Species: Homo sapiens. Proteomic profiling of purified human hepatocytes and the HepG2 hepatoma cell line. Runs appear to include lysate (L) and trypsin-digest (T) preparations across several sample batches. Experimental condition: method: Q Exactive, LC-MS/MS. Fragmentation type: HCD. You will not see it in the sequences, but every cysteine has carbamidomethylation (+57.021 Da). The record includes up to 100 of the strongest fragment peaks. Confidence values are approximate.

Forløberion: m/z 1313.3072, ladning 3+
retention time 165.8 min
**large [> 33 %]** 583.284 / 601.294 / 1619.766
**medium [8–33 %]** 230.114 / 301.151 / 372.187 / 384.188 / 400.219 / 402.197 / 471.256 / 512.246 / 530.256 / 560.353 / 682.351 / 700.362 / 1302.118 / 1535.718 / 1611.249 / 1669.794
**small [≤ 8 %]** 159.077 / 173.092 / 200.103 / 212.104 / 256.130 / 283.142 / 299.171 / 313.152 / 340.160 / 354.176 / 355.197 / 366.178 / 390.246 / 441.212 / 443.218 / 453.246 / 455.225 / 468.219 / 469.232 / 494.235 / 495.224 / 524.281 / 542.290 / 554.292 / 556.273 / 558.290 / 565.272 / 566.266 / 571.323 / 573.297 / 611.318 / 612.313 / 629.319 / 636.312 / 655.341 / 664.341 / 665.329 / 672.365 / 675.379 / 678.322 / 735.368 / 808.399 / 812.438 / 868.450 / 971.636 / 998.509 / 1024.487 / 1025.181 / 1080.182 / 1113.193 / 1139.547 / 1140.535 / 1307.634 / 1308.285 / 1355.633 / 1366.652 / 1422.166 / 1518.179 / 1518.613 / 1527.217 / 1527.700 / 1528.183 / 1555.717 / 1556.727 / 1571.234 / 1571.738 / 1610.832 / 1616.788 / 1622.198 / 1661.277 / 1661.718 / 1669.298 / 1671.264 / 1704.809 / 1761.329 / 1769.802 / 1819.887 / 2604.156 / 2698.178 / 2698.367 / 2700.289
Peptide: SAAATQAVPAPNQQPEVFCNQIFINNEWHDAVSRK (99%)
Mods: only the fixed ones | Chemical formula: C172H261N51O54S | Backbone bonds with an ion: 18 of 34 | Precursor neutral mass: 3936.900 Da | Residues the ladder does not order: S1-A2, P11-Q14, P15-V17, F18-I22, F23-I24, N25-E27, A31-V32, S33-K35
Fragment ions: 390.25 [y3]; 560.35 [y5]; 675.38 [y6]; 812.44 [y7]; 998.51 [y8]; 1355.63 [y11]; 678.32 [y11^2]; 808.40 [y13^2]; 1139.55 [y18^2]; 1302.12 [y21^2]; 1535.72 [y25^2]; 1571.23 [y26^2]; 1619.77 [y27^2]; 1669.30 [y28^2]; 1704.81 [y29^2]; 159.08 [b2]; 230.11 [b3]; 301.15 [b4]; 402.20 [b5]; 530.26 [b6]; 601.29 [b7]; 700.36 [b8]; 868.45 [b10]; 1527.22 [y25-NH3^2]; 1611.25 [y27-NH3^2]; 212.10 [b3-H2O]; 283.14 [b4-H2O]; 384.19 [b5-H2O]; 512.25 [b6-H2O]; 583.28 [b7-H2O]; 682.35 [b8-H2O]; 573.30 [a7]; 672.37 [a8]; 1307.63 [precursor-NH3^3]; 173.09 [int. AT]; 200.10 [int. QA]; 299.17 [int. QAV]; 340.16 [int. PNQ]; 354.18 [int. QQP]; 372.19 [int. AATQ]; 400.22 [int. TQAV]; 468.22 [int. PNQQ]; 565.27 [int. PNQQP]; 636.31 [int. PAPNQQ]; 1571.74 [y26^2 iso1]; 1669.79 [y28^2 iso1]